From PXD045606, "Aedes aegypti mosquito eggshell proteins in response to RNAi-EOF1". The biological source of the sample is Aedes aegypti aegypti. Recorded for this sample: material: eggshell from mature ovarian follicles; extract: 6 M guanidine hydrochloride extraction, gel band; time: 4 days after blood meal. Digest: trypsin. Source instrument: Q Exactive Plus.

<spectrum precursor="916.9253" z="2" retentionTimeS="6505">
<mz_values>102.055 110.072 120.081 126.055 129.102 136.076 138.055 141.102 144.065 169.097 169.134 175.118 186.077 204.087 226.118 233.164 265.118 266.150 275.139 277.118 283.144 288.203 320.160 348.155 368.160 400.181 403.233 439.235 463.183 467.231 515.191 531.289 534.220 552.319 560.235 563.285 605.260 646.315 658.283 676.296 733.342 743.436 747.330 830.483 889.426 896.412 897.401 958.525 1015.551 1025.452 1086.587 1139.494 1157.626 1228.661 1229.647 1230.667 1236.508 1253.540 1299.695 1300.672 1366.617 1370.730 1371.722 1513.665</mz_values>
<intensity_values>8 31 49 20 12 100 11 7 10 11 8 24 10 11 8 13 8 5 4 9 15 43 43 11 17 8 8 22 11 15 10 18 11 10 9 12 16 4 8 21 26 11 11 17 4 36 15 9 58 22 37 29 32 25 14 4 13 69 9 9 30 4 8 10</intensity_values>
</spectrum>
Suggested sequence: VGYFINNEYSDQDLR
P(correct): 99%
Other possibilities: nothing close
Formula: C81H117N21O28
Error: -0.9 ppm
From protein: AAEL012830-PA (AaeL_AAEL012830, Q16KX8)
Protein positions: 109-123
Neutral mass: 1831.836 Da
Order not fixed by the main ion series: V1-Y3
Ions assigned:
- 102.055: immonium E
- 120.081: immonium F
- 129.102: a2
- 136.076: immonium Y
- 175.118: y1
- 288.203: y2
- 320.160: b3
- 368.160: internal GYF
- 403.233: y3
- 439.235: a4
- 467.231: b4
- 531.289: y4
- 646.315: y5
- 733.342: y6
- 896.412: y7
- 1025.452: y8
- 1139.494: y9
- 1236.508: y10-NH3
- 1253.540: y10
- 1366.617: y11